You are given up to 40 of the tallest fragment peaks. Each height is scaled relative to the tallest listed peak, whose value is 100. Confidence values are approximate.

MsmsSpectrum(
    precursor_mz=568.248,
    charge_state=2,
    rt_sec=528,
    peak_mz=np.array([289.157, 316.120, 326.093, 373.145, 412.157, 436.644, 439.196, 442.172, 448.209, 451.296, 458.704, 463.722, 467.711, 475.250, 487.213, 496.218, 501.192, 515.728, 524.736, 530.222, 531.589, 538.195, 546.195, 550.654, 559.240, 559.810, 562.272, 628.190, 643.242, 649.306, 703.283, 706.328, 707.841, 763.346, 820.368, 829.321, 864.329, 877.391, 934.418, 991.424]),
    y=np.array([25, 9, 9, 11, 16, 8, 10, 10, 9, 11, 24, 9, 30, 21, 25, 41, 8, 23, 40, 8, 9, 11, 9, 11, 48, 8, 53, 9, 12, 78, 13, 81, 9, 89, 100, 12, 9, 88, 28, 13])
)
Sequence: SGGGGGGGSSWGGR [high, 99%]
Modifications: none; Molecular formula: C44H66N18O18; Monoisotopic mass: 1134.4802 Da; Explained intensity: 84%; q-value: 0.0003; From protein: Heterogeneous nuclear ribonucleoprotein A0 (HNRNPA0, A0A8D1UUS4); Organism: Sus scrofa
Peak annotations: y3 (289.157), b5 (316.120), b6 (373.145), b7-H2O (412.157), y10++ (439.196), y11-H2O++ (458.704), y11++ (467.711), y4 (475.250), y12-H2O++ (487.213), y12++ (496.218), y13-H2O++ (515.728), y13++ (524.736), precursor-H2O++ (559.240), y5 (562.272), b10-H2O (643.242), y6 (649.306), y7 (706.328), y8 (763.346), y9 (820.368), b11-H2O (829.321), y10 (877.391), y11 (934.418), y12 (991.424)

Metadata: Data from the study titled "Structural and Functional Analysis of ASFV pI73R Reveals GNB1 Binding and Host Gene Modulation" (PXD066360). Biological source: Sus scrofa domesticus. Whole-cell SDS lysates or GFP-Trap affinity purifications were digested with trypsin by FASP and desalted on C18 tips. Peptides were run by nanoElute reversed-phase LC (65 min gradient) on a timsTOF Pro. The sample: strain: WSL (wild boar lung cell line); material: cells; genotype: overexpression of ASFV pI73R-GFP. Proteolysis: trypsin. MS instrument: timsTOF Pro.